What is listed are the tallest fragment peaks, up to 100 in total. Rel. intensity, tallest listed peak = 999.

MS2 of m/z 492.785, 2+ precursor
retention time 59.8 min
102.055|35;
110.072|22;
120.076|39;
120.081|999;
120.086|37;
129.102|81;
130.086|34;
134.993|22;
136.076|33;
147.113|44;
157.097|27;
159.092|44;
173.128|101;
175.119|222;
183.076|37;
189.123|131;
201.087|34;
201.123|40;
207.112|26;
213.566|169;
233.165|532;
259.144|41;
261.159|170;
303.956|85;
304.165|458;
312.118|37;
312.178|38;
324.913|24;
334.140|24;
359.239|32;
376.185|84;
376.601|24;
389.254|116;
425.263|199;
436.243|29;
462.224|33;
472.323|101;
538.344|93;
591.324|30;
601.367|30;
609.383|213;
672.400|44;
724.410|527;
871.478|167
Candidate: LFN[Deamidated]AIIHR
ID confidence: confident, 99%
Could also be: n/a
Modifications: deamidation on N3; Formula: C46H73N13O11; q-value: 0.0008; Source protein: Plectin (Plec, Q9QXS1); Residues: 340-347
Assignments: immonium F (120.08), a2+ (233.17), y6+ (724.41), y1+ (175.12), y5+ (609.38), y3+ (425.26), b2+ (261.16), y7+ (871.48), y4+ (538.34), b3+ (376.19), y2+ (312.18), y7++ (436.24), internal FN[Deamidated]A (334.14), immonium H (110.07)

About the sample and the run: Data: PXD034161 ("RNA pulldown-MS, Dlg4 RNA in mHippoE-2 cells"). This sample is of Mus musculus origin. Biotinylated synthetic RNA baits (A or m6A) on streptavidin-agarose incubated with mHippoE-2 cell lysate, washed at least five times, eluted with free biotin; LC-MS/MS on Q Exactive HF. Recorded for this sample: strain: mHippoE-2; material: hippocampal cell line lysate; extract: RNA pulldown, streptavidin-agarose, biotin elution. The proteins were cleaved with trypsin. MS instrument: Q Exactive HF.